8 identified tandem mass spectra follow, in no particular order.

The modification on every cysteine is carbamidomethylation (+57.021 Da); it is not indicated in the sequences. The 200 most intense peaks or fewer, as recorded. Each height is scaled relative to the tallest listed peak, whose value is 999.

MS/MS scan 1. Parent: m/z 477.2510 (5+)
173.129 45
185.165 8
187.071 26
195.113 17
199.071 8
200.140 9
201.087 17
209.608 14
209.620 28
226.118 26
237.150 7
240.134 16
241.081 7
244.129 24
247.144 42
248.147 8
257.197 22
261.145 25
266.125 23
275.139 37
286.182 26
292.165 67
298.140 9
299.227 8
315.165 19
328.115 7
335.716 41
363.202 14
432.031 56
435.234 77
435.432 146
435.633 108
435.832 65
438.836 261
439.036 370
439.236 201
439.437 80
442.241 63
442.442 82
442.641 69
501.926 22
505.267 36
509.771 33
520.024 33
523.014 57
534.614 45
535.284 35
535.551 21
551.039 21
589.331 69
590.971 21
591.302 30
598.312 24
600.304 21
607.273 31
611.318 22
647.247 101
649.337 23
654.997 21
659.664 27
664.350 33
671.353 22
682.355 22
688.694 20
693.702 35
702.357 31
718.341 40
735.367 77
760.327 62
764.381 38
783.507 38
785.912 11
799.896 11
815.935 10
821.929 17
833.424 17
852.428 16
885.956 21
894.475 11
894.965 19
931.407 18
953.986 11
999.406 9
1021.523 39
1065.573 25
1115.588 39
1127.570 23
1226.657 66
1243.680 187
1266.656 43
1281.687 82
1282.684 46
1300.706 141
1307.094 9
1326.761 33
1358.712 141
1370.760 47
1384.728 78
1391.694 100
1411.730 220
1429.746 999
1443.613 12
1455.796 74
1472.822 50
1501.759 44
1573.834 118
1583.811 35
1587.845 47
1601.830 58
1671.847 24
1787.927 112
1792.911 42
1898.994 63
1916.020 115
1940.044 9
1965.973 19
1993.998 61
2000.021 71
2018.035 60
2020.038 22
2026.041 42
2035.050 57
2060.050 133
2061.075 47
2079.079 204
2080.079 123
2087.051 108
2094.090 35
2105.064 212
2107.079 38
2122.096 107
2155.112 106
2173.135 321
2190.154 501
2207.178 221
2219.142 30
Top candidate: KYKAEDEKQRDKVSSKNSLE
How sure: 0.90
Interpreted peaks: 237.15: b(4)-H2O²⁺, 261.15: y(2), 275.14: b(2)-NH3, 292.17: b(2), 598.31: b(15)³⁺, 655.00: y(17)³⁺, 718.34: b(6)-NH3, 735.37: b(6), 764.38: y(7), 1127.57: y(19)²⁺, 1391.69: b(11), 1601.83: b(13)-NH3, 1792.91: b(15), 2018.04: b(17)-NH3, 2035.05: b(17), 2094.09: a(18), 2105.06: b(18)-NH3, 2122.10: b(18)

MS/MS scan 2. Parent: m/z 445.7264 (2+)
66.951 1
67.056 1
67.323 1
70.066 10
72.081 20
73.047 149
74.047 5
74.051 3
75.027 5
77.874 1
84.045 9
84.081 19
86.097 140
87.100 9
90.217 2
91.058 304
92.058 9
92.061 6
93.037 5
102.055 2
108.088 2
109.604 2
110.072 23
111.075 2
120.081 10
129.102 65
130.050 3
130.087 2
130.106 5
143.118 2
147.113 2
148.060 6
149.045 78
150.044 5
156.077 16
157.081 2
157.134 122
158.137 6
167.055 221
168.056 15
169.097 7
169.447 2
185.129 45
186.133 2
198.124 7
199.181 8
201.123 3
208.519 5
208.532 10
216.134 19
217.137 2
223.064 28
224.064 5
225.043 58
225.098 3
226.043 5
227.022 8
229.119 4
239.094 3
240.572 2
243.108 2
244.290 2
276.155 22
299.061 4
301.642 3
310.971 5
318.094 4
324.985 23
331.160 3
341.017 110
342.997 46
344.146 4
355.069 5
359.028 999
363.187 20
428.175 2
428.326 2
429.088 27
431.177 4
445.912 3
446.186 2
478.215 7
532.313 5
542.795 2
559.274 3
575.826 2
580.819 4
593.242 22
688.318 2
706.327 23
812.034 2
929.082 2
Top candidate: ALLDDSKE
How sure: 0.99
Interpreted peaks: 84.05: Imm-E-H2O, 84.08: Imm-K-NH3, 86.10: Imm-L/I, 87.10: Imm-L/I isotope, 102.06: Imm-E, 130.05: y(1)-H2O, 148.06: y(1), 157.13: a(2), 158.14: a(2) isotope, 185.13: b(2), 186.13: b(2) isotope, 276.16: y(2), 363.19: y(3), 478.22: y(4), 593.24: y(5), 688.32: y(6)-H2O, 706.33: y(6)

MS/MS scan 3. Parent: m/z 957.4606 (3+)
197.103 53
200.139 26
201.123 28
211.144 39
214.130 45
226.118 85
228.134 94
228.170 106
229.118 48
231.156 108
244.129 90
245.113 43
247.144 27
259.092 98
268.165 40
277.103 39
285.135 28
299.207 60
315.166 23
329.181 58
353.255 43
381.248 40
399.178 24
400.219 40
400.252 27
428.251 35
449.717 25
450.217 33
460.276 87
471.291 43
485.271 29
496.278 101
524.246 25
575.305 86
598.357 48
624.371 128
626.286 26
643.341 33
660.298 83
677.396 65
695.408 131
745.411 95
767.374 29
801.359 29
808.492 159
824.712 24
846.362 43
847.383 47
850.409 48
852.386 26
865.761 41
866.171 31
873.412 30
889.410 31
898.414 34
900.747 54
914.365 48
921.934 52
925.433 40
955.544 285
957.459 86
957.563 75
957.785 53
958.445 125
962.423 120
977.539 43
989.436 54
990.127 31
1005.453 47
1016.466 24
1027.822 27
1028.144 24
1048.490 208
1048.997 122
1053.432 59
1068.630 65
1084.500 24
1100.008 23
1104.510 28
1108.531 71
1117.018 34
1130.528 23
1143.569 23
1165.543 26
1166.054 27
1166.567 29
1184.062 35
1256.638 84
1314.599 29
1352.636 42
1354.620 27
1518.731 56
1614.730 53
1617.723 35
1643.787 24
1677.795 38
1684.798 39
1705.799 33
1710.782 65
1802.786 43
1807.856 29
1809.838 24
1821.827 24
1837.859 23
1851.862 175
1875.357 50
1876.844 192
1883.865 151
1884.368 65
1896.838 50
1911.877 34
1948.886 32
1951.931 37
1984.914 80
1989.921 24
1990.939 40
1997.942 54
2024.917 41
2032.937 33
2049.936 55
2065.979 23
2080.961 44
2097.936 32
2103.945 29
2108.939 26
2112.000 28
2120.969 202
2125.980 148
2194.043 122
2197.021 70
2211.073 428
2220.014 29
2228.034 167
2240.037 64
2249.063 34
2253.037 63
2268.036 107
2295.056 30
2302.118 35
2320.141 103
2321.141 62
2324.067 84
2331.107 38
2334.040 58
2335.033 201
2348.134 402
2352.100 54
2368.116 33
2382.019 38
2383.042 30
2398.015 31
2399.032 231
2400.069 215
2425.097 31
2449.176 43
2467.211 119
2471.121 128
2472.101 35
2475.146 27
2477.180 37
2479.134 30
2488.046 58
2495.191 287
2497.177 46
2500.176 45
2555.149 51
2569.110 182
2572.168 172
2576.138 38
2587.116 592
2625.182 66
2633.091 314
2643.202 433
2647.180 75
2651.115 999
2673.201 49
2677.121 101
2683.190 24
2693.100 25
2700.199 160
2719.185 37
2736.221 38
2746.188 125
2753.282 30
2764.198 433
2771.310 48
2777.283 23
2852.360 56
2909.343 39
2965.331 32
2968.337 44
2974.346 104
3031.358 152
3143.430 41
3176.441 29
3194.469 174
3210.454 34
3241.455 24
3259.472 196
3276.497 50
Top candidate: VKATAGDTHLGGEDFDNRLVNHFVEE
How sure: 0.99
Interpreted peaks: 211.14: b(2)-NH3, 226.12: internal-ATA-H2O, 228.13: internal-LGG, 228.17: b(2), 244.13: internal-ATA, 259.09: y(2)-H2O, 277.10: y(2), 299.21: b(3), 399.18: internal-NHF, 400.25: b(4), 471.29: b(5), 643.34: b(7), 660.30: y(5), 873.41: y(7), 957.46: prec³⁺, 957.79: prec³⁺ isotope, 1256.64: y(10), 1352.64: b(14), 1518.73: y(12), 1614.73: b(16), 1710.78: b(17)-H2O, 1802.79: y(15)-NH3, 1876.84: y(16), 1989.92: y(17), 1990.94: y(17) isotope, 2194.04: b(21)-NH3, 2211.07: b(21), 2228.03: y(19), 2320.14: a(22), 2321.14: a(22) isotope, 2331.11: b(22)-NH3, 2348.13: b(22), 2400.07: y(21), 2467.21: a(23), 2471.12: y(22), 2477.18: b(23)-H2O, 2495.19: b(23), 2555.15: y(23)-NH3, 2572.17: y(23), 2625.18: y(24)-H2O, 2643.20: y(24), 2753.28: y(25)-H2O, 2771.31: y(25)

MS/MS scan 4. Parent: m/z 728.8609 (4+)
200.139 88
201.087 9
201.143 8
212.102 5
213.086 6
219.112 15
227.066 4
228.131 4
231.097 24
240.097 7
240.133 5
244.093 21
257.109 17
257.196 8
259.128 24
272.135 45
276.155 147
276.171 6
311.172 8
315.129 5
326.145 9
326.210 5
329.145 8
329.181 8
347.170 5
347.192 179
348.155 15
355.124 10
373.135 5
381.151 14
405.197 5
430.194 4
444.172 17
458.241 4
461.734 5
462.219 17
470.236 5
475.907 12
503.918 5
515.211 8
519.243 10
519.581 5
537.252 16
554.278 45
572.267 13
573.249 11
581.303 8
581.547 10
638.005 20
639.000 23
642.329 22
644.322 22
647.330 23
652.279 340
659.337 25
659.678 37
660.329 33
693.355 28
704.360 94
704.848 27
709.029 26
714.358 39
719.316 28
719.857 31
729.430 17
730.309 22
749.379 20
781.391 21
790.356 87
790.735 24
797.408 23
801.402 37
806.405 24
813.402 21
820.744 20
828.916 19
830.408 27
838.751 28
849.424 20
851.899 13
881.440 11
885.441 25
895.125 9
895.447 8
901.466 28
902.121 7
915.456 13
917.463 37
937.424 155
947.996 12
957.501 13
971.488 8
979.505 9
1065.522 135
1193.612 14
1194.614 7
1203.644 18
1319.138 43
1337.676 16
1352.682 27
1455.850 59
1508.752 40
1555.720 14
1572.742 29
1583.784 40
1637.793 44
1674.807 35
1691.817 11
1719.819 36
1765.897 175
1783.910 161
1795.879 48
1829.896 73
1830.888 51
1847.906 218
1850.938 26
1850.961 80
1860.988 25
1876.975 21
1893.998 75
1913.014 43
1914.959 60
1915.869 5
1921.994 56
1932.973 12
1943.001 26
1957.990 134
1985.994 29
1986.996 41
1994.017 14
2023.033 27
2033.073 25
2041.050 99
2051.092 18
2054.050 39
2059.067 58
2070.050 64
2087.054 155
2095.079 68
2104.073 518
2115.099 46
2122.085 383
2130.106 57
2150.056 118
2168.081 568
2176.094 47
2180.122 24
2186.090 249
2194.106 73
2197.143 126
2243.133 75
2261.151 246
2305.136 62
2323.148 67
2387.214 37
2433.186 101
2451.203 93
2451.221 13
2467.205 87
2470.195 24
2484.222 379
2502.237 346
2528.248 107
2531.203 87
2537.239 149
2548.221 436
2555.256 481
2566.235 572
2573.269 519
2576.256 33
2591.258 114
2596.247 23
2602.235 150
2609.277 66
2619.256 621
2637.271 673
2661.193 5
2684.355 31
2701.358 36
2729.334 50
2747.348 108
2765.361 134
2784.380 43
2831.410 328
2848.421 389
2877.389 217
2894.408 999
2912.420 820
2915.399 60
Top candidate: HNERDRRIYANM(+15.99)FKKFAEQDAKE
How sure: 0.99
Interpreted peaks: 259.13: y(2)-NH3, 276.16: y(2), 315.13: internal-QDA, 329.15: internal-AEQ, 329.18: y(3)-H2O, 347.19: y(3), 348.16: internal-FAE, 355.12: internal-EQD-H2O, 373.14: internal-EQD, 381.15: b(3), 444.17: internal-AEQD, 462.22: y(4), 475.91: b(11)³⁺, 519.24: b(4)-H2O, 537.25: b(4), 572.27: y(5)-H2O, 573.25: y(5)-NH3, 647.33: b(10)-H2O²⁺, 652.28: b(5), 659.34: b(15)³⁺, 659.68: b(15)³⁺ isotope, 704.85: b(11)-NH3²⁺, 719.32: y(6), 790.36: y(7), 851.90: b(13)-NH3²⁺, 915.46: b(14)-H2O²⁺, 937.42: y(8), 979.51: b(15)-H2O²⁺, 1065.52: y(9), 1193.61: y(10), 1194.61: y(10) isotope, 1319.14: b(21)²⁺, 1508.75: b(12)-CH4SO, 1555.72: b(12)-NH3, 1572.74: b(12), 1691.82: a(13), 1719.82: b(13), 1783.91: b(14)-CH4SO, 1829.90: b(14)-H2O, 1830.89: b(14)-H2O isotope, 1847.91: b(14), 1957.99: b(15)-H2O, 2041.05: y(17)-CH4SO, 2059.07: b(16)-CH4SO, 2130.11: b(17)-CH4SO, 2176.09: b(17)-H2O, 2194.11: b(17), 2197.14: y(18)-CH4SO, 2243.13: y(18)-H2O, 2261.15: y(18), 2305.14: b(18)-H2O, 2323.15: b(18), 2387.21: b(19)-CH4SO, 2433.19: b(19)-H2O, 2451.20: b(19), 2502.24: b(20)-CH4SO, 2548.22: b(20)-H2O, 2566.24: b(20), 2573.27: b(21)-CH4SO, 2609.28: a(21), 2619.26: b(21)-H2O, 2637.27: b(21), 2701.36: b(22)-CH4SO, 2747.35: b(22)-H2O, 2765.36: b(22), 2912.42: prec

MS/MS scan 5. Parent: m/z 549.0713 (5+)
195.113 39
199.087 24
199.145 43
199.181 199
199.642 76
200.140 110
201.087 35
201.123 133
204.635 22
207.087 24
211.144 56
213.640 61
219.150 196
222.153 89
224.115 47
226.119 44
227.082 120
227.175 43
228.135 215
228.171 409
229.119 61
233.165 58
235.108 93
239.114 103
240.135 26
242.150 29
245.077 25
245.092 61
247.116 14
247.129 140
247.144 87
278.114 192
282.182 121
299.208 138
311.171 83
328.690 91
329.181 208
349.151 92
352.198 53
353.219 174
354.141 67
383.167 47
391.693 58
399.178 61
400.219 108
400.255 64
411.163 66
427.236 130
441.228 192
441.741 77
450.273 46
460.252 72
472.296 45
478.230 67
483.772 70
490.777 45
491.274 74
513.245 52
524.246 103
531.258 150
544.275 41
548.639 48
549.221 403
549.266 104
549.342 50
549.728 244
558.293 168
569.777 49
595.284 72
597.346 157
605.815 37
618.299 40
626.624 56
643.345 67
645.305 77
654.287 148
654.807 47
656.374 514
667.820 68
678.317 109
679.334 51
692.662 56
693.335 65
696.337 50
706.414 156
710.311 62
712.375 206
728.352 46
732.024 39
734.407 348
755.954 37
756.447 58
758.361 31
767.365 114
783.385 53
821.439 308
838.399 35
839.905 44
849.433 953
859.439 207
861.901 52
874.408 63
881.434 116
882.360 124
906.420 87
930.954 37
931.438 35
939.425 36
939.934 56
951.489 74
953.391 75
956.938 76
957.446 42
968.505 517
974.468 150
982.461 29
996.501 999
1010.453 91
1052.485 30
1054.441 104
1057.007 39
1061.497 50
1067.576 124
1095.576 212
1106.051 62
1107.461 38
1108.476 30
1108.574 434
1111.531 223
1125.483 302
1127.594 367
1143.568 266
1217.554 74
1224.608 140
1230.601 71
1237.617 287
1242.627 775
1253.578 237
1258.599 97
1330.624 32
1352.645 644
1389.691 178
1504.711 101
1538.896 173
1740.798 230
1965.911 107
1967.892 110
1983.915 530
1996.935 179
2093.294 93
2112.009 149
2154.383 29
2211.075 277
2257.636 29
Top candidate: VKATAGDTHLGGEDFDNRLVNHFVE
How sure: 0.99
Interpreted peaks: 211.14: b(2)-NH3, 228.14: internal-LGG, 228.17: b(2), 229.12: y(2)-H2O, 247.13: y(2), 282.18: b(3)-NH3, 299.21: b(3), 352.20: internal-THL, 354.14: internal-DTH, 399.18: internal-NHF, 400.26: b(4), 411.16: internal-GDTH, 441.23: b(9)²⁺, 513.25: y(4)-H2O, 531.26: y(4), 643.35: b(7), 645.31: y(5), 667.82: b(14)-H2O²⁺, 783.39: b(22)³⁺, 874.41: y(15)²⁺, 930.95: y(16)²⁺, 1106.05: b(21)²⁺, 1108.57: b(12), 1127.59: y(9), 1224.61: y(10)-H2O, 1237.62: b(13), 1242.63: y(10), 1352.65: b(14), 1389.69: y(11), 1504.71: y(12), 2211.08: b(21)

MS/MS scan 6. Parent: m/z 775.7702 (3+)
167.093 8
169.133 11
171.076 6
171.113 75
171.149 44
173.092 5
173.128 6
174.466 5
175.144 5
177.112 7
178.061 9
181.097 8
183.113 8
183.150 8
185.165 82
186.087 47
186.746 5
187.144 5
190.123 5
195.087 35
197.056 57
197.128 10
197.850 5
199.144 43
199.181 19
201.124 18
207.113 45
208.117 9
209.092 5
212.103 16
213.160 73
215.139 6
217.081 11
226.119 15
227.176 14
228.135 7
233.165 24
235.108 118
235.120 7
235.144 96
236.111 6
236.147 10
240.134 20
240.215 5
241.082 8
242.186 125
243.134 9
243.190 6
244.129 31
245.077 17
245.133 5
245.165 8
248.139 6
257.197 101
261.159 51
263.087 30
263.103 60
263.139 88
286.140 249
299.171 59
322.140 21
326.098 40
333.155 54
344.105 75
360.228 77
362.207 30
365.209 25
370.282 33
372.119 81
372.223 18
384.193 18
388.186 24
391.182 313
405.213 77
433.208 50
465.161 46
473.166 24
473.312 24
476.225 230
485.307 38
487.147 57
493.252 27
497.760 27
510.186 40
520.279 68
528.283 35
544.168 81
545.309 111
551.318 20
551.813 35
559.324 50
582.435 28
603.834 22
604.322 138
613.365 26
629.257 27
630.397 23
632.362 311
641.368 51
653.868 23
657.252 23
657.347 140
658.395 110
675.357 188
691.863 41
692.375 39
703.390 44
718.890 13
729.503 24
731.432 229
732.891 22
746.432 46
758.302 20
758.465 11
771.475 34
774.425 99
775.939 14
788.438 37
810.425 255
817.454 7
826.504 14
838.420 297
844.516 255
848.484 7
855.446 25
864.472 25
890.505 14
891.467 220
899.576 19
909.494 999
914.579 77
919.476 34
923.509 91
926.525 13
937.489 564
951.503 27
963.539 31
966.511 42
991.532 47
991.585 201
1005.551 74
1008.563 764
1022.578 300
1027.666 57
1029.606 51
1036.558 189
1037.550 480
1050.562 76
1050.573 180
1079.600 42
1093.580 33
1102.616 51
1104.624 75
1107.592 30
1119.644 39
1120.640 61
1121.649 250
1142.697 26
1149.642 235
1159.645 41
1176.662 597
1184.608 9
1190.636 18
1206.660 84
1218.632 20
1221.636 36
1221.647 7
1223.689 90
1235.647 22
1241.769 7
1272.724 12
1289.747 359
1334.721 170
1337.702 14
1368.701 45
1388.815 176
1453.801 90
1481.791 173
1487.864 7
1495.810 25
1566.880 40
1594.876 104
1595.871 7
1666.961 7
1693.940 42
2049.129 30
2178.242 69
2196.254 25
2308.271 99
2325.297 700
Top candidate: RGFDKAYVVLGQFLVLKKDE
How sure: 0.99
Interpreted peaks: 245.08: y(2)-H2O, 263.09: y(2), 299.17: internal-LGQ, 333.16: internal-GQF, 360.23: internal-FLV, 362.21: internal-YVV, 370.28: internal-LKK, 372.22: internal-KKD, 391.18: y(3), 473.31: internal-FLVL, 476.23: b(4), 485.31: internal-LKKD, 551.32: y(9)-H2O²⁺, 551.81: y(9)-NH3²⁺, 603.83: b(11)²⁺, 604.32: b(5), 632.36: y(5), 657.35: b(6)-H2O, 675.36: b(6), 731.43: y(6), 732.89: b(13)-NH3²⁺, 810.43: a(7), 826.50: y(7)-H2O, 838.42: b(7), 844.52: y(7), 909.49: a(8), 919.48: b(8)-H2O, 937.49: b(8), 991.59: y(8), 1008.56: a(9), 1036.56: b(9), 1102.62: y(9)-NH3, 1119.64: y(9), 1121.65: a(10), 1149.64: b(10), 1159.65: y(10)-NH3, 1176.66: y(10), 1206.66: b(11), 1272.72: y(11)-NH3, 1289.75: y(11), 1334.72: b(12), 1388.82: y(12), 1453.80: a(13), 1481.79: b(13), 1566.88: a(14), 1594.88: b(14), 1595.87: b(14) isotope, 1693.94: b(15), 2178.24: b(19), 2325.30: prec

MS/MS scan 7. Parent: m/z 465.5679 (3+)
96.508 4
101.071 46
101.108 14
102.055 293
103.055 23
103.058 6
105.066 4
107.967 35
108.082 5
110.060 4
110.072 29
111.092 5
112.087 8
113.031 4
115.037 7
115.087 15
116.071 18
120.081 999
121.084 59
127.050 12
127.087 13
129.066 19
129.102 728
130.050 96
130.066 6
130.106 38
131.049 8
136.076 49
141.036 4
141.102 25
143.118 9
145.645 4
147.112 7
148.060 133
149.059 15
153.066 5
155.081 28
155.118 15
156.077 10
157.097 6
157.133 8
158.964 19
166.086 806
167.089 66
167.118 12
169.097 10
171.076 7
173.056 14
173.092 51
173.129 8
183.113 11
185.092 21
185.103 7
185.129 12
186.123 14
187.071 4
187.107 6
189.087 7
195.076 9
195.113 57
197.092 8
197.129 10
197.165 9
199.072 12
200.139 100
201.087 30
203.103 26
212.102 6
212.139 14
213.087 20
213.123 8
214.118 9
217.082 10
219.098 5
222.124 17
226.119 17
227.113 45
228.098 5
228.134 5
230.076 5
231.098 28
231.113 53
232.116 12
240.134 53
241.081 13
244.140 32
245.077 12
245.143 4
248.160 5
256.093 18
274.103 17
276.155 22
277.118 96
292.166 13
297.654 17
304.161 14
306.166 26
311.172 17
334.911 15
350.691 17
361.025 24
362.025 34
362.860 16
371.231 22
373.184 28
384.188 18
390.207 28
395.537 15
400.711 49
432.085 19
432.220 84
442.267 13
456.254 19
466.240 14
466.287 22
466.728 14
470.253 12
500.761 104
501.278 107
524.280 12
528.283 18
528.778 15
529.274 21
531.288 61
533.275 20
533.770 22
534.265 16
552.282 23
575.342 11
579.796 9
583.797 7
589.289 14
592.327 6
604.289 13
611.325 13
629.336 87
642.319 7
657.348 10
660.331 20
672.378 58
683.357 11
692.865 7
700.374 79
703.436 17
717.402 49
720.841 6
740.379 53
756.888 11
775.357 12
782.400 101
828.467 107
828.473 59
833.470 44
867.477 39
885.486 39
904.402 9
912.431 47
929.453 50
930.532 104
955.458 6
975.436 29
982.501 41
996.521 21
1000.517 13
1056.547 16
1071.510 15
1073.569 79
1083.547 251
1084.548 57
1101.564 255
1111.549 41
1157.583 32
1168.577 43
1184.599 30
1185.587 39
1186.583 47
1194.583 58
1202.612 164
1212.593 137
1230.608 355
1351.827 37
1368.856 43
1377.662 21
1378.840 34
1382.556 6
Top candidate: KYKAEDEVQRE
How sure: 0.90
Interpreted peaks: 101.07: Imm-Q, 101.11: a(1), 102.06: Imm-E, 103.06: Imm-E isotope, 112.09: Imm-R-NH3, 130.05: y(1)-H2O, 136.08: Imm-Y, 148.06: y(1), 292.17: b(2), 304.16: y(2), 432.22: y(3), 531.29: y(4), 642.32: y(5)-H2O, 660.33: y(5), 775.36: y(6), 904.40: y(7), 975.44: y(8), 1230.61: b(10)-NH3

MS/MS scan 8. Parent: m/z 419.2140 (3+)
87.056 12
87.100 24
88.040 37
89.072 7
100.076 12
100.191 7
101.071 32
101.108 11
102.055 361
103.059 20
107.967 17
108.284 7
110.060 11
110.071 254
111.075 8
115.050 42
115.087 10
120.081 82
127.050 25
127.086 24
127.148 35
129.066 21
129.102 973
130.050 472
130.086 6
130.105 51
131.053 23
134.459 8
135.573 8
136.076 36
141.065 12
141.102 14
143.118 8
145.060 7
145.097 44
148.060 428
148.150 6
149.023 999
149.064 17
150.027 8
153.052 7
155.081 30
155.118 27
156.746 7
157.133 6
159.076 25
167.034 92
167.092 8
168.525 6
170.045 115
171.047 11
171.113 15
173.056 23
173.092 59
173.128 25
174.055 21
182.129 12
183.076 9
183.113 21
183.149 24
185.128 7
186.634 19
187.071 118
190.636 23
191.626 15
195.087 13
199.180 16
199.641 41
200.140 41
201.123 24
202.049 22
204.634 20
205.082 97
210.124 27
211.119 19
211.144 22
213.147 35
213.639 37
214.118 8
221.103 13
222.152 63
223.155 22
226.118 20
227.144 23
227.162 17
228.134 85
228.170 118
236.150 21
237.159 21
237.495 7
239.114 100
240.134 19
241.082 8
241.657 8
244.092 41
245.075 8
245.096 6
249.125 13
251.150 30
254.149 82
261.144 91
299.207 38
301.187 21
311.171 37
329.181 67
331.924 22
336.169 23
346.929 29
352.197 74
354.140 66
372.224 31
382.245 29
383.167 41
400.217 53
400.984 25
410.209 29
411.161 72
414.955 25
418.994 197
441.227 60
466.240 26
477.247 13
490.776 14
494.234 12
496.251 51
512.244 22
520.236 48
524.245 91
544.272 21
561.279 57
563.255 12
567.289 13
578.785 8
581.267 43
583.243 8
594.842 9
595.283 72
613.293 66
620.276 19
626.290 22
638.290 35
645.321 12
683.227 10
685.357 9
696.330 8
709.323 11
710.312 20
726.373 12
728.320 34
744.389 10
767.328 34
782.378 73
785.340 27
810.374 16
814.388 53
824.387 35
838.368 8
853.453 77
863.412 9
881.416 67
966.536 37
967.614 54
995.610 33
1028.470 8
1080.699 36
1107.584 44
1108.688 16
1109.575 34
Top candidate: VKATAGDTHLGGE
How sure: 0.99
Interpreted peaks: 88.04: Imm-D, 101.11: Imm-K, 102.06: Imm-E, 103.06: Imm-E isotope, 110.07: Imm-H, 111.08: Imm-H isotope, 130.05: y(1)-H2O, 131.05: y(1)-H2O isotope, 141.10: b(3)-H2O²⁺, 148.06: y(1), 149.06: y(1) isotope, 187.07: y(2)-H2O, 191.63: b(4)-H2O²⁺, 205.08: y(2), 211.14: b(2)-NH3, 227.14: b(5)-H2O²⁺, 228.13: internal-LGG, 228.17: b(2), 236.15: b(5)²⁺, 244.09: y(3)-H2O, 245.10: y(3)-H2O isotope, 299.21: b(3), 301.19: internal-KAT, 352.20: internal-THL, 354.14: internal-DTH, 372.22: internal-KATA, 382.25: b(4)-H2O, 411.16: internal-GDTH, 441.23: b(9)²⁺, 494.23: y(5)-H2O, 512.24: y(5), 578.79: y(12)²⁺, 595.28: y(6)-H2O, 613.29: y(6), 710.31: y(7)-H2O, 726.37: b(8)-H2O, 728.32: y(7), 744.39: b(8), 767.33: y(8)-H2O, 785.34: y(8), 838.37: y(9)-H2O, 1028.47: y(11)

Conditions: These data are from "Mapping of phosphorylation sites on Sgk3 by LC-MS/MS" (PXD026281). This one is from Homo sapiens. The study maps phosphorylation sites on recombinant human Sgk3 kinase purified from two expression hosts, insect Sf9 cells and human HEK 293T cells, to check stimulation loop, turn motif and hydrophobic motif phosphorylation. Each purified protein was digested with GluC and analysed by LC-MS/MS. Affinity- and ion-exchange-purified Sgk3 was reduced, alkylated with iodoacetamide, digested with GluC in urea/ammonium bicarbonate, and desalted on C18 stagetips. Nano-LC on a C18 column with a 60 min gradient, then data-dependent HCD on a Q Exactive HF or HF-X. The sample: strain: HEK 293T cells (expression host); material: purified recombinant Sgk3 protein; extract: GluC digest. The sample was digested using Glu-C. Processing: isotope clusters collapsed and converted to charge 1; other peaks left as measured.